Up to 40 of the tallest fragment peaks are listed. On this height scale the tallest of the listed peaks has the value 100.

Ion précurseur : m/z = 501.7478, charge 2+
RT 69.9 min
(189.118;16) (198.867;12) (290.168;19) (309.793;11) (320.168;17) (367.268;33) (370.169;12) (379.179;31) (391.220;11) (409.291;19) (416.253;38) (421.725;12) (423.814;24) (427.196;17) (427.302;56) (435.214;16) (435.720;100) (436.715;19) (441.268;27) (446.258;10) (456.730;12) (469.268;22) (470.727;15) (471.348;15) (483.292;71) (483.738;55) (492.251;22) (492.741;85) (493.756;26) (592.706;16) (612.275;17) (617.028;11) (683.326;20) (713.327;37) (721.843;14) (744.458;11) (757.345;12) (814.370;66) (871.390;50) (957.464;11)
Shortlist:
1. YRYETTGL, probability 99%
Modified residues: none
Elemental formula: C45H67N11O15
Precursor error: -0.8 ppm
Matched intensity: 31%
Bond coverage: 5 of 7
Protein match: Syntaxin-binding protein 2 (STXBP2, Q15833)
Position in protein: 264-271
Protein's organism: Homo sapiens
Residues the ladder does not order: Y1-R2, Y3-E4
Fragment annotation:
y3: 290.168
b2: 320.168
y4: 391.220
b7-H2O^2: 427.196
precursor-H2O^2: 492.741
b4: 612.275
y6: 683.326
b5: 713.327
b6: 814.370
b7: 871.390

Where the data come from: Material from Homo sapiens was analysed. Conditions of this sample: material: peripheral blood mononuclear cells; clinical group: acute myeloid leukemia; extract: HLA-bound peptides (immunoprecipitation). Was there a digestion step? No, the peptides were measured without protease treatment. The data were collected using CID fragmentation.